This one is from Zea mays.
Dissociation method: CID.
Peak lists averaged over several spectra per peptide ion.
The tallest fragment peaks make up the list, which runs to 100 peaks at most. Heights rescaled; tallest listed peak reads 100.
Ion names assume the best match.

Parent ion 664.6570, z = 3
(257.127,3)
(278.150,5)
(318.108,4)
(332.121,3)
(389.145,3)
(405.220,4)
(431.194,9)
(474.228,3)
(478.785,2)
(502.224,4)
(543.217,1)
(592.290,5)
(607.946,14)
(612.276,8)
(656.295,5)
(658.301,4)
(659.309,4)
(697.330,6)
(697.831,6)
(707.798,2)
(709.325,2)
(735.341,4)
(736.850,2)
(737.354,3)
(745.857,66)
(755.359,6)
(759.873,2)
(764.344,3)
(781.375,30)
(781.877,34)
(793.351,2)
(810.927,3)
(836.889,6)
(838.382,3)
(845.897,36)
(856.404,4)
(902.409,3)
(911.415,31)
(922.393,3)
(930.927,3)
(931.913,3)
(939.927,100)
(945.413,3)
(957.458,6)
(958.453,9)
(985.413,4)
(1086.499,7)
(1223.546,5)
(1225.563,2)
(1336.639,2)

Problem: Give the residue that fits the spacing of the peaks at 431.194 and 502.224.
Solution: The separation is 71.030, consistent with alanine (A) at residue mass 71.037.

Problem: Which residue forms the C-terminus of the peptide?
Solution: That is lysine (K).

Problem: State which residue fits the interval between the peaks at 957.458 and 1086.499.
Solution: The gap comes to 129.041. The residue that fits is glutamate (E), residue mass 129.043.

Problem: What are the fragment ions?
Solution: 278.150 = y2; 755.359 = y6; 856.404 = y7; 957.458 = y8; 1086.499 = y9; 1223.546 = y10; 612.276 = y10++; 1336.639 = y11; 697.330 = y12++; 745.857 = y13++; 781.375 = y14++; 845.897 = y15++; 911.415 = y16++; 607.946 = y16+++; 939.927 = y17++; 431.194 = b4; 502.224 = b5; 656.295 = b7; 737.354 = y6-H2O; 736.850 = y13-H2O++; 836.889 = y15-H2O++; 902.409 = y16-H2O++; 930.927 = y17-H2O++; 474.228 = a5; 318.108 = internal GME; 332.121 = internal MEA; 389.145 = internal GMEA; 405.220 = internal PGIH; 697.831 = y12++ M+1; 781.877 = y14++ M+1

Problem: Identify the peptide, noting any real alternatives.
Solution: IGMEAPGIHETTYNSIMK
Assignment confidence: 99%